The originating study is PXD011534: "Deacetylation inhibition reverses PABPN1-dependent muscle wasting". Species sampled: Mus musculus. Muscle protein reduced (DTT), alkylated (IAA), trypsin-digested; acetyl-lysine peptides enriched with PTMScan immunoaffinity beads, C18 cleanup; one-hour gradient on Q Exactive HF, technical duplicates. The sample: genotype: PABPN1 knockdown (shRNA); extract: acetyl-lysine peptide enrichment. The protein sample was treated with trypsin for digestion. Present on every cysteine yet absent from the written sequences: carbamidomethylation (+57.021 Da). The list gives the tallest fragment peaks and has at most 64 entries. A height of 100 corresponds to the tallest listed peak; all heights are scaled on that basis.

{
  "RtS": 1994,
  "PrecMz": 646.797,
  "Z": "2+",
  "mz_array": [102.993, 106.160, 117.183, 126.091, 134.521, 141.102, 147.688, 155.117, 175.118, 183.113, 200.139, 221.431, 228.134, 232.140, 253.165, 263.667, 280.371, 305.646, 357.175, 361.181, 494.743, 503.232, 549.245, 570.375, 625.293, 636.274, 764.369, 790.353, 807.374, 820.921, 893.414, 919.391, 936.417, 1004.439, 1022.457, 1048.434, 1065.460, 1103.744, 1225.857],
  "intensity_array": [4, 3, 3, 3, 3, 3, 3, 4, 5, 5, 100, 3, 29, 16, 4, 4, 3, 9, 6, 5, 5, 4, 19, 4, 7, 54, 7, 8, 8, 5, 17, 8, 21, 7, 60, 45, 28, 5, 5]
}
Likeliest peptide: NIEEK[+43.0058]SGMEGR (confidence 0.90)
Calculated mass: 1291.5827 Da; Organism: Mus musculus
Peaks accounted for: 175.118 -> y1; 232.140 -> y2; 361.181 -> y3; 549.245 -> y5; 636.274 -> y6; 807.374 -> y7; 936.417 -> y8; 1065.460 -> y9; 228.134 -> b2; 357.175 -> b3; 790.353 -> y7-17; 919.391 -> y8-17; 1048.434 -> y9-17; 200.139 -> a2